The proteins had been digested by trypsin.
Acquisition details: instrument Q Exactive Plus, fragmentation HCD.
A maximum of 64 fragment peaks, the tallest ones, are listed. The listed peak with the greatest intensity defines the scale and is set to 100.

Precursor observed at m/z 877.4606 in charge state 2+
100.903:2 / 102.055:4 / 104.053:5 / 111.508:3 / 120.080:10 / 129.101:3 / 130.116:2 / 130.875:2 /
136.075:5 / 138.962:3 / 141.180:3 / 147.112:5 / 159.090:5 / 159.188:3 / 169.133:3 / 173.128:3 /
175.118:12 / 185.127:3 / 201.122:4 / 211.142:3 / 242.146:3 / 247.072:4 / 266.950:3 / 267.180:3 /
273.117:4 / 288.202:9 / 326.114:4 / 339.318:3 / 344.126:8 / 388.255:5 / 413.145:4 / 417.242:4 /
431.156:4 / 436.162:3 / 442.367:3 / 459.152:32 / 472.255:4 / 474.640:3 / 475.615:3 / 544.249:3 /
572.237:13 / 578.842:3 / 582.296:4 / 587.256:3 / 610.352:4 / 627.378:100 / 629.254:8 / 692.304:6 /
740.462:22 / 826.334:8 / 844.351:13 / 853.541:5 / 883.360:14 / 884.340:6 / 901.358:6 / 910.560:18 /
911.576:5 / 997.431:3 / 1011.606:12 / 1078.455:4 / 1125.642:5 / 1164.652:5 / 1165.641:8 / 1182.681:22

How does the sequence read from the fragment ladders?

The 2+ precursor at m/z 877.4606 corresponds to a neutral mass of 1752.907 Da.

Starting from water plus a proton (19.018), the y series reads from the C-terminus:
y1 175.118: +156.100 = R
y2 288.202: +113.084 = L/I
y3 417.242: +129.040 = E
y5 627.378: +210.136 = perhaps L/I + P (order unknown)
y6 740.462: +113.084 = L/I
y7 853.541: +113.079 = L/I
y8 910.560: +57.019 = G
y9 1011.606: +101.046 = T
y10 1125.642: +114.036 = N
y11 1182.681: +57.039 = G
Whole peptide (MH+) minus the last y ion: 571.23 = an open gap

The b-ion series, read from the N-terminus, with a start of 1.007 (one proton):
b? 344.126: +343.119 = an open gap
b? 459.152: +115.026 = D
b? 572.237: +113.085 = L/I
b? 629.254: +57.017 = G
b? 844.351: +215.097 = perhaps N + T, or Q + S (order unknown)
b? 901.358: +57.007 = G

What the steps support is (343.119 Da)DLGNTGLL(210.136 Da)ELR; they leave the rest open. Any L could be I.

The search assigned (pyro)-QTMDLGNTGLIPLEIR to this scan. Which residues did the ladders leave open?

- (pyro)-QTM: calculated 343.120, observed 343.119
- PL: calculated 210.137, observed 210.136
Peptide mass: 1752.908 Da (calculated).

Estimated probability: 99%
Identified fragments: imm. E = 102.055; imm. M = 104.053; y1 = 175.118; int(IP) = 211.142; int(MD) = 247.072; int(GNT) = 273.117; y2 = 288.202; b3-18 = 326.114; b3 = 344.126; y3 = 417.242; a4 = 431.156; b4 = 459.152; b5 = 572.237; y5-17 = 610.352; y5 = 627.378; b6 = 629.254; y6 = 740.462; b8-18 = 826.334; b8 = 844.351; y7 = 853.541; b9-18 = 883.360; b9-17 = 884.340; b9 = 901.358; y8 = 910.560; b10-17 = 997.431; y9 = 1011.606; y10 = 1125.642; y11-18 = 1164.652; y11-17 = 1165.641; y11 = 1182.681